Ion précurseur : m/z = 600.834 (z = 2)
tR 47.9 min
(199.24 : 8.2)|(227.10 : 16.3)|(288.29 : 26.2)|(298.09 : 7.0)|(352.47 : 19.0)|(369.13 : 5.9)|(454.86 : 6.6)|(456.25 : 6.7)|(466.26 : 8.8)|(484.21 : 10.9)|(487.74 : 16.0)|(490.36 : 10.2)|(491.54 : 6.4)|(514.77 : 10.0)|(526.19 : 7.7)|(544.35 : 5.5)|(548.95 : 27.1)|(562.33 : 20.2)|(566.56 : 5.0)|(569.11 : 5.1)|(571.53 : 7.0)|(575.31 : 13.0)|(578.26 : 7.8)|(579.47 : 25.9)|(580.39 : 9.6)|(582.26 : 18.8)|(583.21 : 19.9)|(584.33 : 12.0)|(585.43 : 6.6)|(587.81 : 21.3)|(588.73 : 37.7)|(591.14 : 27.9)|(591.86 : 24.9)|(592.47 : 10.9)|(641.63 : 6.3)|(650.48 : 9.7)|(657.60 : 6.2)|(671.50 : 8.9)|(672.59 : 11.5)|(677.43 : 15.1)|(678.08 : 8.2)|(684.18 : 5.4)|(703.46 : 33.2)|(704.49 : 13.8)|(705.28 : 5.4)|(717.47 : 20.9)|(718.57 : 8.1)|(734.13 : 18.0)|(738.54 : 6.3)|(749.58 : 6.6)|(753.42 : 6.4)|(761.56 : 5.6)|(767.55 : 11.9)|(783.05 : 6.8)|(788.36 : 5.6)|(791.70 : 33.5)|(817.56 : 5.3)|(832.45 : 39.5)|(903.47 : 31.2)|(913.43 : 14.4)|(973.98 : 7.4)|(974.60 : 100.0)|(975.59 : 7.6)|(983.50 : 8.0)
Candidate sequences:
* ILAADINSDLR - near certain, 99%
Modified residues: none; Elemental formula: C51H89N15O18; Calculated mass: 1199.6510 Da; Intensity explained: 43%; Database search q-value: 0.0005; Observed mass: 1199.653 Da
Peaks accounted for: 199.24 a2; 227.10 b2; 288.29 y2; 298.09 b3; 369.13 b4; 456.25 a5; 466.26 b5-H2O; 484.21 b5; 487.74 y9 2+; 490.36 y4; 544.35 y10 2+; 579.47 b6-H2O; 580.39 b6-H2O isotope; 591.86 p-H2O 2+; 717.47 y6; 718.57 y6 isotope; 832.45 y7; 903.47 y8; 913.43 b9; 974.60 y9; 975.59 y9 isotope

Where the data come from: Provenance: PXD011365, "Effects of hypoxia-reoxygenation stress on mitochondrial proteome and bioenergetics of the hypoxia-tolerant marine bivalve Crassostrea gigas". Species: Magallana gigas. Experimental condition: material: gill mitochondria. Proteins were subjected to digestion with trypsin. Peptides were fragmented with CID. Fragment tolerance: 0.5 m/z.